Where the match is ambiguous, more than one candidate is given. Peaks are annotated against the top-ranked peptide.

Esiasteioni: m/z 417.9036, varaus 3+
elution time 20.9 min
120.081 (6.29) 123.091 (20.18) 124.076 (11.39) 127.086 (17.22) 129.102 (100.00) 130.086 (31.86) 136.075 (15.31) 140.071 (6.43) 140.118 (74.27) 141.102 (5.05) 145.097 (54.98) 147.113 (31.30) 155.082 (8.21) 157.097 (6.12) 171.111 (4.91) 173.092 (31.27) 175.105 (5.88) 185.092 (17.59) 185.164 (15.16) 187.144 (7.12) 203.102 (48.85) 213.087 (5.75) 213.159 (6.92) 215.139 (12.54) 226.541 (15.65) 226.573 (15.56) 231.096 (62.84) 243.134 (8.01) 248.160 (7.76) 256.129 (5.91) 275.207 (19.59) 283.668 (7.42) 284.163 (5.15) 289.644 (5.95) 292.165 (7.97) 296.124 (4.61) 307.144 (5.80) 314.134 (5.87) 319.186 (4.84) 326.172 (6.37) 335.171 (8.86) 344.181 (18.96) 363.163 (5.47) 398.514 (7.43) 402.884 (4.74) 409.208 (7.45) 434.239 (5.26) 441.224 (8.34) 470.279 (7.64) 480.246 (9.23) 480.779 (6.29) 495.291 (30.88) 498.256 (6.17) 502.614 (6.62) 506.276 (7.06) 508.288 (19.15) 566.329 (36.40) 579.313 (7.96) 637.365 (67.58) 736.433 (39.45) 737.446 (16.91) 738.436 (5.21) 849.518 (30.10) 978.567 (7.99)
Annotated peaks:
mz,ion
147.113,y1
275.207,y2
495.291,y4
566.329,y5
283.668,y5++
637.365,y6
319.186,y6++
736.433,y7
849.518,y8
978.567,y9
173.092,b2
129.102,y1-H2O
130.086,y1-NH3
480.779,y9-H2O++
155.082,b2-H2O
256.129,b3-H2O
498.256,b5-H2O
145.097,a2
326.172,internal TEL-H2O
344.181,internal TEL
363.163,internal AAGY
136.075,Imm-Y
Top hit: ATTELVAAGYKK
Assignment confidence: confident, 99%
Elemental formula: C56H94N14O18
Calculated mass: 1250.6871 Da
Explained intensity: 51%
Neutral mass: 1250.689 Da
Stretches of unproven order: A1-T2, G9-Y10

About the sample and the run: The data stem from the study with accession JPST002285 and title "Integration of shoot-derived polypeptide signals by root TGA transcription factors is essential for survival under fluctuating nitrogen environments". The sample comes from Arabidopsis thaliana. Protein cleavage by trypsin. Note that the data were acquired on Orbitrap Exploris 480 with HCD fragmentation.